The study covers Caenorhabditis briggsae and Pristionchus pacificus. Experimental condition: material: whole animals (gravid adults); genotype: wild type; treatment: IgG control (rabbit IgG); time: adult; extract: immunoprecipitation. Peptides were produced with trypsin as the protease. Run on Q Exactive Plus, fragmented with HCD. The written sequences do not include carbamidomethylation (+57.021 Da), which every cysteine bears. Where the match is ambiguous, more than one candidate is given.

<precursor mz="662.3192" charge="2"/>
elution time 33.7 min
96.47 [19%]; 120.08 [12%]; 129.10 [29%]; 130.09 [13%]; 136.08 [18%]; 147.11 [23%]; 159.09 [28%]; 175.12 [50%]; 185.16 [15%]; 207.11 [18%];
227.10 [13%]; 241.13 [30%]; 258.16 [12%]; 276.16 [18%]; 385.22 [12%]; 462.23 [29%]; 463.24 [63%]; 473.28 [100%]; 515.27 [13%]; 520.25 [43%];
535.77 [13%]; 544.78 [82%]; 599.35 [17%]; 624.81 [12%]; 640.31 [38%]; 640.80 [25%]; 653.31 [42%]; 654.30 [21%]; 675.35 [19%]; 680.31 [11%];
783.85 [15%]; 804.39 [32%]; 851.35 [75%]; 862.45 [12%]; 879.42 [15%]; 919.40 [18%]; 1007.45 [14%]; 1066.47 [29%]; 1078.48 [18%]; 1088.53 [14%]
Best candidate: TRFDESDGVAAR
P(correct): 99%
Next best: none in contention
Elemental formula: C54H86N18O21
Monoisotopic mass: 1322.6215 Da
Precursor mass error: +1.8 ppm
Share of listed intensity explained: 46%
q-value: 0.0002
Taxon: Pristionchus pacificus
Precursor neutral mass: 1322.624 Da
Peaks accounted for: imm F = 120.08, y1 = 175.12, b2-NH3 = 241.13, b2 = 258.16, y5 = 473.28, b4 = 520.25, precursor-H2O^2 = 653.31, y7 = 675.35, y8 = 804.39, b7 = 851.35, y9 = 919.40, b9 = 1007.45, y10 = 1066.47, b10 = 1078.48